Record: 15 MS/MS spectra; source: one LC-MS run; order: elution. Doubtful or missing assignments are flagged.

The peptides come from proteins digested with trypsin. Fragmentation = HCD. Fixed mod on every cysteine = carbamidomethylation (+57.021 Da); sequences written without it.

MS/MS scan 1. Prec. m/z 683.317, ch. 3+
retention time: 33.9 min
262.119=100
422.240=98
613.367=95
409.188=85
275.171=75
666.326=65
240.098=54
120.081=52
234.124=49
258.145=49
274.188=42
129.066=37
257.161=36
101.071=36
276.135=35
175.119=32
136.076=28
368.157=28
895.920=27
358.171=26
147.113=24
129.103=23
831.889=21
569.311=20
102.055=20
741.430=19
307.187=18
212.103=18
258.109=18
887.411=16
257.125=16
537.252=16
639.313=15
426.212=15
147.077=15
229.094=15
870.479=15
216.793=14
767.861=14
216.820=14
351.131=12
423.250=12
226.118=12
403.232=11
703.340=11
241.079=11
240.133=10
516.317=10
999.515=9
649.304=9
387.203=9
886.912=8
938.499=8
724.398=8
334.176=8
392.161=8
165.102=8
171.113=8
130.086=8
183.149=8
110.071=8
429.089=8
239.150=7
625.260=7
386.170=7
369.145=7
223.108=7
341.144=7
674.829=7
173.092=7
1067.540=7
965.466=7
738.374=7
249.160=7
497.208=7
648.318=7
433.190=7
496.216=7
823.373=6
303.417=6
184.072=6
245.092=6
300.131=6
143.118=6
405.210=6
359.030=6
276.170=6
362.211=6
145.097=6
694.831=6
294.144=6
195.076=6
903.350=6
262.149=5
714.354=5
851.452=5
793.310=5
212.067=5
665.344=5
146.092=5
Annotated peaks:
175.119  y1+
274.188  y2+
403.232  y3+
516.317  y4+
613.367  y5+
307.187  y5++
741.430  y6+
870.479  y7+
639.313  y10++
703.340  y11++
767.861  y12++
831.889  y13++
895.920  y14++
258.109  b2+
386.170  b3+
257.161  y2-NH3+
724.398  y6-NH3+
362.211  y6-H2O++
694.831  y11-NH3++
823.373  y13-NH3++
886.912  y14-H2O++
887.411  y14-NH3++
240.098  b2-H2O+
241.079  b2-NH3+
368.157  b3-H2O+
369.145  b3-NH3+
496.216  b4-H2O+
497.208  b4-NH3+
625.260  b5-H2O+
102.055  a1+
358.171  a3+
101.071  immonium Q
Peptide call: EQQQEQQQEEQPLEVR with a sodium ion in place of a proton (+21.982 Da); the site is not settled
Estimated probability: 0.90
Neutral mass: 2046.929 Da

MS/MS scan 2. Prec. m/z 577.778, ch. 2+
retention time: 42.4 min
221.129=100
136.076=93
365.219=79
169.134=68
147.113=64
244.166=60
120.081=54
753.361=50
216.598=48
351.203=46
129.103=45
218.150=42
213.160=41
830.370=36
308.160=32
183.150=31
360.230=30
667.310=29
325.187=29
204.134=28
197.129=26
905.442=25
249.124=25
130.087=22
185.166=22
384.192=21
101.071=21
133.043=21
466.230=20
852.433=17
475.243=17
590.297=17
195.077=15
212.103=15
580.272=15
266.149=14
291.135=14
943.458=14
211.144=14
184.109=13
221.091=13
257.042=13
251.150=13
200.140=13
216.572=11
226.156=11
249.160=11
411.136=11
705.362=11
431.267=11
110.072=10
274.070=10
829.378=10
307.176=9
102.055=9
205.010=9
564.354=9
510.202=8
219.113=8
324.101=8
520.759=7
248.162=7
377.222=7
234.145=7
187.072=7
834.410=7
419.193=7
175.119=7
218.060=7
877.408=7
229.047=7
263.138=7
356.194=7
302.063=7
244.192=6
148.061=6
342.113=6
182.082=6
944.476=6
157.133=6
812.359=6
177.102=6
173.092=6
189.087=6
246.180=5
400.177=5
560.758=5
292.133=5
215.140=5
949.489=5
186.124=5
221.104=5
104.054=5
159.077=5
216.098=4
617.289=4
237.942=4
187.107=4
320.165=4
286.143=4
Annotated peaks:
147.113  y1+
204.134  y2+
351.203  y3+
466.230  y4+
580.272  y5+
667.310  y6+
830.370  y7+
943.458  y8+
520.759  y9++
212.103  b2+
325.187  b3+
129.103  y1-H2O+
130.087  y1-NH3+
186.124  y2-H2O+
187.107  y2-NH3+
812.359  y7-H2O+
195.077  b2-NH3+
307.176  b3-H2O+
308.160  b3-NH3+
184.109  a2+
120.081  immonium F
136.076  immonium Y
Peptide call: NPIYSNN(deam)FGK
Estimated probability: 0.98
Monoisotopic mass: 1153.5404 Da
Neutral mass: 1153.541 Da
Residues the ladder does not order: none

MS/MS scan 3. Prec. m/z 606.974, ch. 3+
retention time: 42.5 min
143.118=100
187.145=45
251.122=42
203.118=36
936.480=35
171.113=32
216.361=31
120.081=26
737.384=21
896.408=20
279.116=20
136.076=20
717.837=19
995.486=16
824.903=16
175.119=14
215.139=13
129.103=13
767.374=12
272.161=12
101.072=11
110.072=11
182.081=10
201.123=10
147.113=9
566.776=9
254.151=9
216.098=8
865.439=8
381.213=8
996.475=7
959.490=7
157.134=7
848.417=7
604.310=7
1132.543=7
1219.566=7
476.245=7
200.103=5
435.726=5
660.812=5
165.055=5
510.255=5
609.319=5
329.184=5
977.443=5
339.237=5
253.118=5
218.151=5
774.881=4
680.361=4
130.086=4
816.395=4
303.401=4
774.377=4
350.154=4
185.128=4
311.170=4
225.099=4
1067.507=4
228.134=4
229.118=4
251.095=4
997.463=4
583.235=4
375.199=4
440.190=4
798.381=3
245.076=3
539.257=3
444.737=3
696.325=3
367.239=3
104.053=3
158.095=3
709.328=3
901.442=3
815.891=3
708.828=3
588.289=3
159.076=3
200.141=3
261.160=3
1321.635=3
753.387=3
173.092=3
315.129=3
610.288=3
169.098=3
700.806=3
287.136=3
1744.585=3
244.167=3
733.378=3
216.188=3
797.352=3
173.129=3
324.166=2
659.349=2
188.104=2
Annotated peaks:
175.119  y1+
604.310  y5+
767.374  y6+
896.408  y7+
995.486  y8+
1132.543  y9+
566.776  y9++
1219.566  y10+
610.288  y10++
660.812  y11++
717.837  y12++
774.377  y13++
824.903  y14++
171.113  b2+
272.161  b3+
158.095  y1-NH3+
440.190  y7-NH3++
708.828  y12-H2O++
709.328  y12-NH3++
815.891  y14-H2O++
816.395  y14-NH3++
254.151  b3-H2O+
367.239  b4-H2O+
143.118  a2+
244.167  a3+
287.136  int. TAN
311.170  int. TIN-H2O
324.166  int. SHV
329.184  int. TIN
110.072  immonium H
136.076  immonium Y
774.881  y13++ isotope
Peptide call: GITINTSHVEYE(me)TANR
Estimated probability: 0.85
Monoisotopic mass: 1817.8908 Da
Neutral mass: 1817.900 Da
Residues the ladder does not order: G1-I2, E12-N15

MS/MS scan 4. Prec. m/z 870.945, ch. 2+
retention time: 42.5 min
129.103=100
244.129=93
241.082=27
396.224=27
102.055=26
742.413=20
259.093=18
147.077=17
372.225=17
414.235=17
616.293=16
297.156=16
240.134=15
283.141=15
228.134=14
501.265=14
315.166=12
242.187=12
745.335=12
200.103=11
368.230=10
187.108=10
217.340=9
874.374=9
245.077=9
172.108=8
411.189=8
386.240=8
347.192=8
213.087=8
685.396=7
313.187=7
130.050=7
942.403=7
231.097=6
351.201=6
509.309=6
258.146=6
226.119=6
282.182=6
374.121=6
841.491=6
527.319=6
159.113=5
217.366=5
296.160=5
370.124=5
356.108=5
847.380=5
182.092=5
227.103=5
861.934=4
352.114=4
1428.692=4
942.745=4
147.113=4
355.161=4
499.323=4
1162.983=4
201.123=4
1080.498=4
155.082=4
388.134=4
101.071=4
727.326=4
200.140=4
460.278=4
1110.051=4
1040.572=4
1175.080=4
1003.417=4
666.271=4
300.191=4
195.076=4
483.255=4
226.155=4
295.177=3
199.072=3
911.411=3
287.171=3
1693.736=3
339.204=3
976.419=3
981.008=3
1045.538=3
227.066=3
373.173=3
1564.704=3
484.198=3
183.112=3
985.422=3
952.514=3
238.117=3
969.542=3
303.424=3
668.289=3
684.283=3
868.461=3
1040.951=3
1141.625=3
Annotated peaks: none made
Peptide call: unknown
Neutral mass: 1739.875 Da

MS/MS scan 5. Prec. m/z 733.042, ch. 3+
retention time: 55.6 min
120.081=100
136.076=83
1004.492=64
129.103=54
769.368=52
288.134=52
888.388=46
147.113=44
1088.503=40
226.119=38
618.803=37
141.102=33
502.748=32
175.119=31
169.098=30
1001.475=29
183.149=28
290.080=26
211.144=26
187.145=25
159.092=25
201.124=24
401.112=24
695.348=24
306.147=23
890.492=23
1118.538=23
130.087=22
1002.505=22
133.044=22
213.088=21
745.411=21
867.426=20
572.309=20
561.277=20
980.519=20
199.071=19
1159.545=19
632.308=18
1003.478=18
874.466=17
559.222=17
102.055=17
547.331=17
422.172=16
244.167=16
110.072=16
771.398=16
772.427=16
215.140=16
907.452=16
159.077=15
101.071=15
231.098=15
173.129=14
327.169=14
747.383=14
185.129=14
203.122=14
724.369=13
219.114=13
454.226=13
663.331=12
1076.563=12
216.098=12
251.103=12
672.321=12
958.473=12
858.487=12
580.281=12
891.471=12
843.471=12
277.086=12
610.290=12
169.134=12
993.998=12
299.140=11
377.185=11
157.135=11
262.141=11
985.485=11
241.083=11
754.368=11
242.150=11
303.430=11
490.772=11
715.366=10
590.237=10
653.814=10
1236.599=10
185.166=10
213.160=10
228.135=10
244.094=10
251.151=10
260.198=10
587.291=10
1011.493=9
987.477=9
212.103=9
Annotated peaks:
147.113  y1+
260.198  y2+
907.452  y7+
454.226  y7++
1004.492  y8+
502.748  y8++
1118.538  y9+
747.383  y12++
958.473  y16++
993.998  y17++
695.348  y18+++
211.144  b2+
867.426  b8+
980.519  b9+
129.103  y1-H2O+
130.087  y1-NH3+
377.185  y6-NH3++
987.477  y8-NH3+
985.485  y17-NH3++
183.149  a2+
226.119  int. PAG
327.169  int. PAGT
101.071  immonium Q
110.072  immonium H
136.076  immonium Y
Peptide call: IPAGTTYYLVNPHDH(ox)QNLK
Estimated probability: 0.35
Other candidates: IPAGTTYYLVNPH(ox)DHQNLK, 0.35
Neutral mass: 2196.104 Da

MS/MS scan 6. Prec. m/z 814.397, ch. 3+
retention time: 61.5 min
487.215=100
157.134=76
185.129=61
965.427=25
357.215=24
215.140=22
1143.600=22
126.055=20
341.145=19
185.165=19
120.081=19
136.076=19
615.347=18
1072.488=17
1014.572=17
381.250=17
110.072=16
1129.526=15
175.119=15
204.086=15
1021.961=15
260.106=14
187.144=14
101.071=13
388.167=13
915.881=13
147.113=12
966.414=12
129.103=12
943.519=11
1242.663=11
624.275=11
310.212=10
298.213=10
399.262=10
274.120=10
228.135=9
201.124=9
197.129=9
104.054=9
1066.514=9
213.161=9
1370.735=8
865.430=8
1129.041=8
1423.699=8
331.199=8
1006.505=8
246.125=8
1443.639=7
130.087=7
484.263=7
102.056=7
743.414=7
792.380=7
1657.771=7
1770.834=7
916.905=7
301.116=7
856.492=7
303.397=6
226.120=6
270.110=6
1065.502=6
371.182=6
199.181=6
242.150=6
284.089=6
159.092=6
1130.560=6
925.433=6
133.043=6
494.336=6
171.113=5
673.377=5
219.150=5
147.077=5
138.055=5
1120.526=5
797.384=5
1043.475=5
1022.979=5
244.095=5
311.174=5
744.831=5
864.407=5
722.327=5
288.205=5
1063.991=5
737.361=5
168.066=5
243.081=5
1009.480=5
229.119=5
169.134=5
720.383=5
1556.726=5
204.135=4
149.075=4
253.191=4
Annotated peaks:
147.077  y1+
487.215  y5+
624.275  y6+
737.361  y7+
915.881  y16++
965.427  y17++
1021.961  y18++
1072.488  y19++
1129.041  y20++
185.129  b2+
298.213  b3+
399.262  b4+
1120.526  y20-NH3++
381.250  b4-H2O+
494.336  b5-H2O+
157.134  a2+
244.095  int. GDA
270.110  int. PGD
341.145  int. PGDA
101.071  immonium Q
110.072  immonium H
136.076  immonium Y
Peptide call: AILTLVNNDDRDSYNLHPGDAQ
Estimated probability: 0.90
Monoisotopic mass: 2440.1619 Da
Neutral mass: 2440.169 Da
Residues the ladder does not order: A1-I2, N7-N15, P18-A21

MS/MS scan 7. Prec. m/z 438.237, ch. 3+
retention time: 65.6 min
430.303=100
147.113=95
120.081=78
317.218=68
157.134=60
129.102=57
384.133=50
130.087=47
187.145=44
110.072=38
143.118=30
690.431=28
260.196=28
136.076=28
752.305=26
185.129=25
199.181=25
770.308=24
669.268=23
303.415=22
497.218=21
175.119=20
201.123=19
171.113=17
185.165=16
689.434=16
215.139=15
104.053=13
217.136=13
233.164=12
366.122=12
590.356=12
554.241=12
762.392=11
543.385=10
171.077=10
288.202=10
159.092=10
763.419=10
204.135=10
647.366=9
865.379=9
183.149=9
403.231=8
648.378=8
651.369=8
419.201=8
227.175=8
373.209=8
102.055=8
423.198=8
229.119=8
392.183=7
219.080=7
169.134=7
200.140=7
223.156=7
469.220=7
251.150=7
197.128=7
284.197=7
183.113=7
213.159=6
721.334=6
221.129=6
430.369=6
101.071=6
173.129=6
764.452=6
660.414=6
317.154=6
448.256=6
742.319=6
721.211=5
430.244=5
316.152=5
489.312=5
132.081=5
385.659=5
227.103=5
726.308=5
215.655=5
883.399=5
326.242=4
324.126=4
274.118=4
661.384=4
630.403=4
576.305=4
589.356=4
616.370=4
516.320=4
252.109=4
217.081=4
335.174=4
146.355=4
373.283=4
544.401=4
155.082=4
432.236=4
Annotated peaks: none made
Peptide call: unidentified
Neutral mass: 1311.689 Da

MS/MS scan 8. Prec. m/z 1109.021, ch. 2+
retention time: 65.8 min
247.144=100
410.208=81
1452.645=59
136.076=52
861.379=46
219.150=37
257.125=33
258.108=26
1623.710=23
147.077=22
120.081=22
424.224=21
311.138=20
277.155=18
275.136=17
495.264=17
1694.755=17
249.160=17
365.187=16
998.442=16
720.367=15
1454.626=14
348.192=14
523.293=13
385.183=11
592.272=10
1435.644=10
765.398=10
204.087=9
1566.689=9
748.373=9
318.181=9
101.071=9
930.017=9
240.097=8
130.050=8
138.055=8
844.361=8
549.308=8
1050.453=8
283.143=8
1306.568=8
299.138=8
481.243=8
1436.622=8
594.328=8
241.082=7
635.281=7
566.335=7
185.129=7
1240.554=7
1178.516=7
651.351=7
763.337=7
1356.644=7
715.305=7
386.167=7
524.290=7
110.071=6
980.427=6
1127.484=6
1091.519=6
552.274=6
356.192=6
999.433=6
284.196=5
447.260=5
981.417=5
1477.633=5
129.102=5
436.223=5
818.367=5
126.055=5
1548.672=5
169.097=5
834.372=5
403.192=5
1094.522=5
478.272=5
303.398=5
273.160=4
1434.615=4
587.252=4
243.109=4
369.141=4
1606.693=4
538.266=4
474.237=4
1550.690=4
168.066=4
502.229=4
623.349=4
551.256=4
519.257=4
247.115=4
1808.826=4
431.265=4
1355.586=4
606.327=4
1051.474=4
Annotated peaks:
147.077  y1+
275.136  y2+
403.192  y3+
635.281  y5+
861.379  y7+
998.442  y8+
1127.484  y9+
1240.554  y10+
1355.586  y11+
1452.645  y12+
1566.689  y13+
1623.710  y14+
1694.755  y15+
247.144  b2+
410.208  b3+
523.293  b4+
594.328  b5+
651.351  b6+
765.398  b7+
1356.644  b12+
130.050  y1-NH3+
257.125  y2-H2O+
258.108  y2-NH3+
385.183  y3-H2O+
386.167  y3-NH3+
844.361  y7-NH3+
980.427  y8-H2O+
981.417  y8-NH3+
1548.672  y13-H2O+
1606.693  y14-NH3+
748.373  b7-NH3+
219.150  a2+
566.335  a5+
185.129  int. LA
243.109  int. AGN
249.160  int. YL-CO
277.155  int. YL
283.143  int. FY-CO
311.138  int. FY
348.192  int. YLA
356.192  int. LAGN
424.224  int. FYL
495.264  int. FYLA
587.252  int. PETMQ
592.272  int. PDIEH
715.305  int. PETMQQ
101.071  immonium Q
110.071  immonium H
120.081  immonium F
136.076  immonium Y
Peptide call: VFYLAGNPDIEHPETMQQQ
Estimated probability: 0.99
Monoisotopic mass: 2216.0208 Da
Neutral mass: 2216.027 Da
Residues the ladder does not order: V1-F2, P13-E14, T15-M16

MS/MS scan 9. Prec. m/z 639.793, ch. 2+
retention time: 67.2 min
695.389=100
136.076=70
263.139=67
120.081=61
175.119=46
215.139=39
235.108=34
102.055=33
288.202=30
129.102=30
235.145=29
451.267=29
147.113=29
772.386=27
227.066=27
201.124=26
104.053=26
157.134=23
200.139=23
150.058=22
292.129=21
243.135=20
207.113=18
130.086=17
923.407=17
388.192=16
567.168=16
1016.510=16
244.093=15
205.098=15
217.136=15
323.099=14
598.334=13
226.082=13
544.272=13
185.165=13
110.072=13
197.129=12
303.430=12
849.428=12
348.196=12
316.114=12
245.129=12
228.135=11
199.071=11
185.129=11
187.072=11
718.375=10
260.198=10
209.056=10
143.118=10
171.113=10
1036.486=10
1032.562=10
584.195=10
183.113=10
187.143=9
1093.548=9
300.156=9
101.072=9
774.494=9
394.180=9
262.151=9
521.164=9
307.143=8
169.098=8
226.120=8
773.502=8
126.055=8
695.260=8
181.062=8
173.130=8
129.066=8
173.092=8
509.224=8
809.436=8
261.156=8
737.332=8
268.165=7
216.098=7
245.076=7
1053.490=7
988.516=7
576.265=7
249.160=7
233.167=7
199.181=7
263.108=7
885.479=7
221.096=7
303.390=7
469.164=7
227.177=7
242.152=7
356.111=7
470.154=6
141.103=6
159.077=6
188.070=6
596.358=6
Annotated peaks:
175.119  y1+
288.202  y2+
451.267  y3+
598.334  y4+
695.389  y5+
348.196  y5++
809.436  y6+
227.066  b2+
356.111  b3+
470.154  b4+
584.195  b5+
209.056  b2-H2O+
567.168  b5-NH3+
102.055  a1+
199.071  a2+
120.081  immonium F
136.076  immonium Y
Peptide call: ED(-h2o)ENNPFYLR
Estimated probability: 0.45
Other candidates: EDE(-h2o)NNPFYLR, 0.20; E(-h2o)DENNPFYLR, 0.20
Neutral mass: 1277.571 Da

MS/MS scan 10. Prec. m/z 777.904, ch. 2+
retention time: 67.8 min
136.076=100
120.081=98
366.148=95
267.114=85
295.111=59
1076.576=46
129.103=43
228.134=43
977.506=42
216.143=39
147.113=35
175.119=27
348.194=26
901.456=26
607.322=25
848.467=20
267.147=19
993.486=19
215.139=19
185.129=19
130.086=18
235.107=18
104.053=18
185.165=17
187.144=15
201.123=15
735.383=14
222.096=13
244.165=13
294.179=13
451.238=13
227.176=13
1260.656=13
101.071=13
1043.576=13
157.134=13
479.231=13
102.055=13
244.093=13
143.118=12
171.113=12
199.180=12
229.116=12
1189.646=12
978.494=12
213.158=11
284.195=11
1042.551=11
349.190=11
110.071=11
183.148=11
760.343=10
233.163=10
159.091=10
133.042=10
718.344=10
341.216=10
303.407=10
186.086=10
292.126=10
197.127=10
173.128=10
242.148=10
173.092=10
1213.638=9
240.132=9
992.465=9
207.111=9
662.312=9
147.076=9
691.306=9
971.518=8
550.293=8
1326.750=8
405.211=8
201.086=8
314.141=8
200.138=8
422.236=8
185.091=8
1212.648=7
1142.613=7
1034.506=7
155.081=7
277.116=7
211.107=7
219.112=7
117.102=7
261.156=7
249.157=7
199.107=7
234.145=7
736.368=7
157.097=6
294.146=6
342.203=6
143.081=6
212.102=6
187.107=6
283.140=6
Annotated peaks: none made
Peptide call: not identified
Neutral mass: 1553.793 Da

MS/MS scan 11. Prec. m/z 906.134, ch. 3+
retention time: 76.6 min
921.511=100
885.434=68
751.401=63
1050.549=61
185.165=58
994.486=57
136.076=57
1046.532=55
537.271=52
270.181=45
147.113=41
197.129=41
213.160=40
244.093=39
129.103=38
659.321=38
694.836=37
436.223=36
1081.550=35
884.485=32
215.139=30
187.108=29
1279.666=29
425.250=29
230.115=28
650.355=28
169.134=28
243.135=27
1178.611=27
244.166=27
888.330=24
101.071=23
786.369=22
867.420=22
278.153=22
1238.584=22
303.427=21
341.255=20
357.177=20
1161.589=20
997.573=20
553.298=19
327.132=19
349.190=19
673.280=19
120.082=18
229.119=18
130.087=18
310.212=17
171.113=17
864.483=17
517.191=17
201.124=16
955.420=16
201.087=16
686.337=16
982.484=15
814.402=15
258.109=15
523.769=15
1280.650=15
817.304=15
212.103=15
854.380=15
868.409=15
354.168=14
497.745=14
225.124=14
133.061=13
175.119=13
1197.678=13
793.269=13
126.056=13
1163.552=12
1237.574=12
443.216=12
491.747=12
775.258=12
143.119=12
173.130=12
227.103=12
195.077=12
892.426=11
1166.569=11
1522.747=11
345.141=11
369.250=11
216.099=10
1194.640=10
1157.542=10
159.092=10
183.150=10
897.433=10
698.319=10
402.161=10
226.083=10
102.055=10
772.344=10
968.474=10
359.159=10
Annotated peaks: none made
Peptide call: unidentified
Neutral mass: 2715.380 Da

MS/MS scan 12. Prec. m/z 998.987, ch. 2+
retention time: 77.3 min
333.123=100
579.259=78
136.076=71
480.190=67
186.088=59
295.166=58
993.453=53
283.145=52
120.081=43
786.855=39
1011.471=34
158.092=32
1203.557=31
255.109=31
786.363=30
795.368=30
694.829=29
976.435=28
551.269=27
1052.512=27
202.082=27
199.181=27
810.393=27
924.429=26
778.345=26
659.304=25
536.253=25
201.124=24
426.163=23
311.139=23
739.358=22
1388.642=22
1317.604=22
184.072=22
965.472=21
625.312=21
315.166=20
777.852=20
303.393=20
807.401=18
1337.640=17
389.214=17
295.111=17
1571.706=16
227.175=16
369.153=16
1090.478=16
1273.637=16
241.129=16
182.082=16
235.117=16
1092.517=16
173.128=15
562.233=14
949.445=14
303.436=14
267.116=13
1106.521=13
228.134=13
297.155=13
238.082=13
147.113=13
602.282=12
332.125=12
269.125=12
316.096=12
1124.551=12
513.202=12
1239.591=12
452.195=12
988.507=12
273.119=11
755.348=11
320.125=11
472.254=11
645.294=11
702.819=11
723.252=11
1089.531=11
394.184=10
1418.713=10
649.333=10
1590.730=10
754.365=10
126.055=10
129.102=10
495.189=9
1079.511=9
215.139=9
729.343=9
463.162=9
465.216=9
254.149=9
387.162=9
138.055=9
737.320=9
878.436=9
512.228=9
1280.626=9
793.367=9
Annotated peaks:
182.082  y1+
295.166  y2+
1418.713  y12+
186.088  b2+
333.123  b3+
480.190  b4+
579.259  b5+
976.435  b8+
1090.478  b9+
1203.557  b10+
602.282  b10++
1317.604  b11+
659.304  b11++
1388.642  b12+
694.829  b12++
795.368  b14++
269.125  b3-CH4SO+
316.096  b3-NH3+
463.162  b4-NH3+
562.233  b5-NH3+
1571.706  b14-H2O+
786.363  b14-H2O++
786.855  b14-NH3++
158.092  a2+
452.195  a4+
551.269  a5+
173.128  int. SI-CO
184.072  int. NS-H2O
199.181  int. II-CO
201.124  int. SI
202.082  int. NS
227.175  int. II
228.134  int. NL
235.117  int. PH
255.109  int. ANS-H2O
267.116  int. M(ox)F-CO
273.119  int. ANS
295.111  int. M(ox)F
297.155  int. NSI-H2O
315.166  int. NSI
387.162  int. NANS
465.216  int. AM(ox)FV
512.228  int. PHYN
625.312  int. PHYNL
739.358  int. PHYNLN
120.081  immonium F
136.076  immonium Y
Peptide call: NAM(ox)FVPHYNLNANSIIY
Estimated probability: 0.99
Monoisotopic mass: 1995.9513 Da
Neutral mass: 1995.959 Da
Residues the ladder does not order: N1-A2, P6-Y8, N13-S14

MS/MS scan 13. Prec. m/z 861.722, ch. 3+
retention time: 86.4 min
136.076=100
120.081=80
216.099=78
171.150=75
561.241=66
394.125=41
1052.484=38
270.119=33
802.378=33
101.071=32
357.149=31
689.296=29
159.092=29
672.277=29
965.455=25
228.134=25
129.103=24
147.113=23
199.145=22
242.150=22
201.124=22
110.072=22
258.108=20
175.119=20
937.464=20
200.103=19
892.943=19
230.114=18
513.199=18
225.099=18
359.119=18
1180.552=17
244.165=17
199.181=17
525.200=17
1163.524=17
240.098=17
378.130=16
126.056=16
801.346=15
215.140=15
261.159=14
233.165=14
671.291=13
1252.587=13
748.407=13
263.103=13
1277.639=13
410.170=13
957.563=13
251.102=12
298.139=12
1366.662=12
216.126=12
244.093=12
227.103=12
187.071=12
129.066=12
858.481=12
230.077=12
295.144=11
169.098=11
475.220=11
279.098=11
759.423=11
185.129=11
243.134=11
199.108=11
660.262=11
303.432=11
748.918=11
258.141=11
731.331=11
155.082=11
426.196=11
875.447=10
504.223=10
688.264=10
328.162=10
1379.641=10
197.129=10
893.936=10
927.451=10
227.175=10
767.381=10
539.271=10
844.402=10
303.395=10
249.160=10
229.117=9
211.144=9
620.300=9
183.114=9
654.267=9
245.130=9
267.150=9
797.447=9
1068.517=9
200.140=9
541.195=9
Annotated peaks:
270.119  y2+
357.149  y3+
504.223  y4+
561.241  y5+
689.296  y6+
802.378  y7+
965.455  y8+
1052.484  y9+
1180.552  y10+
1379.641  y12+
279.098  b2+
394.125  b3+
541.195  b4+
688.264  b5+
801.346  b6+
671.291  y6-H2O+
672.277  y6-NH3+
1163.524  y10-NH3+
251.102  a2+
513.199  a4+
328.162  int. QAQ
378.130  int. DDF
410.170  int. DFF
525.200  int. DDFF
101.071  immonium Q
110.072  immonium H
120.081  immonium F
136.076  immonium Y
Peptide call: YDDFFLSSTQAQQSYLQGFSHN
Estimated probability: 0.99
Monoisotopic mass: 2582.1350 Da
Neutral mass: 2582.144 Da
Residues the ladder does not order: Y1-D2, S7-Q10, A11-Q12, H21-N22

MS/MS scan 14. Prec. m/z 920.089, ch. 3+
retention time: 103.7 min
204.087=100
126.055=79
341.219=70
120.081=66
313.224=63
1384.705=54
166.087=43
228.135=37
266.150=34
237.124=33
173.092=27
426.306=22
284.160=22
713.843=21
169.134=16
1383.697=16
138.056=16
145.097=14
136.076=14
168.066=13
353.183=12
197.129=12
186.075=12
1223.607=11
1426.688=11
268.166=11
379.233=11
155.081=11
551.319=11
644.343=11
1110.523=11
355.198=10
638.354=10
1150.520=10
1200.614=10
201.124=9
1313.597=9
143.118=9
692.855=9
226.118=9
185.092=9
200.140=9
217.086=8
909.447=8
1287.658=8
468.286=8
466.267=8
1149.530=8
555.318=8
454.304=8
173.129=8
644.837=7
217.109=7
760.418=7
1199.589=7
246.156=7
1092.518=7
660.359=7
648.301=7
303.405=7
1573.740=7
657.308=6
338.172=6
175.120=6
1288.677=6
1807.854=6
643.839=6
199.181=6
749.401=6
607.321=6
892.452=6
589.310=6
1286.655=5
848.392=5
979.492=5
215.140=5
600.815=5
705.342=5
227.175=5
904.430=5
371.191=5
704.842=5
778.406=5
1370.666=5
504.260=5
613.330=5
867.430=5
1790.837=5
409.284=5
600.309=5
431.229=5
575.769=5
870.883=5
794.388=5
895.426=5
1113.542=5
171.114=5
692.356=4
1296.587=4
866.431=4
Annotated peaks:
175.120  y1+
644.837  y11++
1113.542  y9-NH3+
1199.589  y10-H2O+
600.309  y10-H2O++
120.081  immonium F
136.076  immonium Y
600.815  y10-H2O++ isotope
Peptide call: YFQESM(ox)GHSTSAQASQRLPTCAER
Estimated probability: 0.10
Other candidates: GPLSFASQM(ox)QSLYGQ(deam)SFSYCLVDR, 0.10; GP(ox)LSFASQMQSLYGQSFSYCLVDR selected as M+1, 0.05
Neutral mass: 2757.245 Da

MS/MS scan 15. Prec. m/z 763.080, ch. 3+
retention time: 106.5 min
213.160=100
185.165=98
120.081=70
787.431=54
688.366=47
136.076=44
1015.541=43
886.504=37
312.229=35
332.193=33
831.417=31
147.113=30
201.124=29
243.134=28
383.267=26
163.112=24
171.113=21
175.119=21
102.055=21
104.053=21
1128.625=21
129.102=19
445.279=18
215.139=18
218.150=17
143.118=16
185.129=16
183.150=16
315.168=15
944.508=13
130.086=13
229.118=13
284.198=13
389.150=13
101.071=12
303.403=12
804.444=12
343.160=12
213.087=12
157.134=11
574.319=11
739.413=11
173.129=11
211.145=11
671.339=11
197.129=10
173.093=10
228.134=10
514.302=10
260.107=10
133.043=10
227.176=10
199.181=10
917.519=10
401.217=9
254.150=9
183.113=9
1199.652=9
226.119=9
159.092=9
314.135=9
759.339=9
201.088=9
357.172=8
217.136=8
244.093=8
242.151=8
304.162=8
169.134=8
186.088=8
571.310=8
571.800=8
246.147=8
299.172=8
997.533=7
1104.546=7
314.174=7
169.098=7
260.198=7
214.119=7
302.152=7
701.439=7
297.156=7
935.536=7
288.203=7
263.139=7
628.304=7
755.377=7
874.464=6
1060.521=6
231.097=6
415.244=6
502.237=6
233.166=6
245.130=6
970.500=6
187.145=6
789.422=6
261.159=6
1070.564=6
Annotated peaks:
147.113  y1+
260.198  y2+
804.444  y7+
260.107  b2+
389.150  b3+
502.237  b4+
755.377  b7+
129.102  y1-H2O+
130.086  y1-NH3+
101.071  immonium Q
102.055  immonium E
104.053  immonium M
Peptide call: MQEIPGVVATETLISLEQSIK selected as M+1
Estimated probability: 0.70
Neutral mass: 2286.218 Da (M+1 peak)